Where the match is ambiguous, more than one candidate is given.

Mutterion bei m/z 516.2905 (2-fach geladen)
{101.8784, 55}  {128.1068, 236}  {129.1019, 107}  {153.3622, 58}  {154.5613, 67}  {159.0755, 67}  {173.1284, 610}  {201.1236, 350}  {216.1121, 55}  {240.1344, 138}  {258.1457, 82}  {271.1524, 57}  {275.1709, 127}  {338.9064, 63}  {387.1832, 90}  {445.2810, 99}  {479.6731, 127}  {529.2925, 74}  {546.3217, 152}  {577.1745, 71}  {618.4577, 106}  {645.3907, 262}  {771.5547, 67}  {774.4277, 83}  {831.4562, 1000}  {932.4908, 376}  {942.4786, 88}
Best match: VTGEVTGLQK
Reliability: 99%
Formula: C44H78N12O16; Matched intensity: 78%; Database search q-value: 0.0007; Protein match: Bursicon (Fragments) (burs, P84118)
Ion assignments: {"831.4562": "y8", "173.1284": "a2", "932.4908": "y9", "201.1236": "b2", "645.3907": "y6", "546.3217": "y5", "240.1344": "b3-18", "275.1709": "y2", "129.1019": "y1-18", "445.2810": "y4", "387.1832": "b4", "774.4277": "y7", "258.1457": "b3", "529.2925": "y5-17", "159.0755": "int(TG)"}

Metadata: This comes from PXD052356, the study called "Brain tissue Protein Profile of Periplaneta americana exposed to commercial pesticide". The sample was taken from Periplaneta americana. Sample conditions: material: brain tissue; treatment: commercial pesticide (Laxman Rekha). The protease used was trypsin. Instrument: Q Exactive; fragmentation: HCD.